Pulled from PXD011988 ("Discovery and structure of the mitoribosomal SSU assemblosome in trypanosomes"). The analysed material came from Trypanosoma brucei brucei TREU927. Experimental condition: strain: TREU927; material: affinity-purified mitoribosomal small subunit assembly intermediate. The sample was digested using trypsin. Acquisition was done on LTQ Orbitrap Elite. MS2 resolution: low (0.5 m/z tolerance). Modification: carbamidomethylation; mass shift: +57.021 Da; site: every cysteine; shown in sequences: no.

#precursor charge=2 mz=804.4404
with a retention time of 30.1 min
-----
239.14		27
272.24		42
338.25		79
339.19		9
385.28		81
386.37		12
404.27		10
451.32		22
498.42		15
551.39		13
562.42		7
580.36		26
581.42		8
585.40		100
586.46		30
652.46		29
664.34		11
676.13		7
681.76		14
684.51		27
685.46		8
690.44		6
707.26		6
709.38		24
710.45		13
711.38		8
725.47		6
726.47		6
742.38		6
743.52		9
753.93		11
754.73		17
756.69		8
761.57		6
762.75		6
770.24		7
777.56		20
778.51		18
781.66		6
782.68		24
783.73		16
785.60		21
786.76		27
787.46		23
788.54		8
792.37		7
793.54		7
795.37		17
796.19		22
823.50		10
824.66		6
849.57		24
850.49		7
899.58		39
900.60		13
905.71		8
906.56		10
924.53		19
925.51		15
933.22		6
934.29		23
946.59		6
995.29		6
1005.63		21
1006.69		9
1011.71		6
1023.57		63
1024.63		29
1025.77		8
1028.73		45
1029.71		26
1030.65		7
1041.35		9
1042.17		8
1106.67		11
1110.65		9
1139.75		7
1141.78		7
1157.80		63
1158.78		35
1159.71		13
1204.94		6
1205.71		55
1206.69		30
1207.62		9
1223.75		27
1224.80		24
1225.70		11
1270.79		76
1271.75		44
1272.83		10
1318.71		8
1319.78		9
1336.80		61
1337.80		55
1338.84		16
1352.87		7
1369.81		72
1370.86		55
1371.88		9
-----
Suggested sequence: THVLEENTVSIIPR (confidence 0.99)
Modifications: none
Elemental formula: C70H118N20O23
Calculated monoisotopic mass: 1606.8679 Da
Precursor error: -1.0 ppm
Intensity explained: 69%
Bonds covered: 11 of 13
Species: Trypanosoma brucei
Stretches of unproven order: T1-H2, P13-R14
What each peak is: 585.40 -> y5, 385.28 -> y3, 338.25 -> b3, 1270.79 -> y11, 1369.81 -> y12, 1157.80 -> y10, 1023.57 -> b9, 1336.80 -> b12, 1205.71 -> b11-18, 1370.86 -> y12 M+1, 1337.80 -> b12 M+1, 1028.73 -> y9, 1271.75 -> y11 M+1, 272.24 -> y2, 899.58 -> y8, 1158.78 -> y10 M+1, 586.46 -> y5 M+1, 1024.63 -> b9 M+1, 684.51 -> y6, 1223.75 -> b11, 239.14 -> b2, 1029.71 -> y9 M+1, 580.36 -> b5, 709.38 -> b6, 1224.80 -> b11 M+1, 451.32 -> b4, 1005.63 -> b9-18, 785.60 -> y7, 924.53 -> b8, 498.42 -> y4, 900.60 -> y8 M+1, 710.45 -> b6 M+1, 386.37 -> y3 M+1, 906.56 -> b8-18, 823.50 -> b7, 1110.65 -> b10, 1006.69 -> b9-18 M+1, 1319.78 -> b12-17, 1318.71 -> b12-18, 581.42 -> b5 M+1, 1352.87 -> y12-17, 562.42 -> b5-18, 1139.75 -> y10-18, 824.66 -> b7 M+1, 1011.71 -> y9-17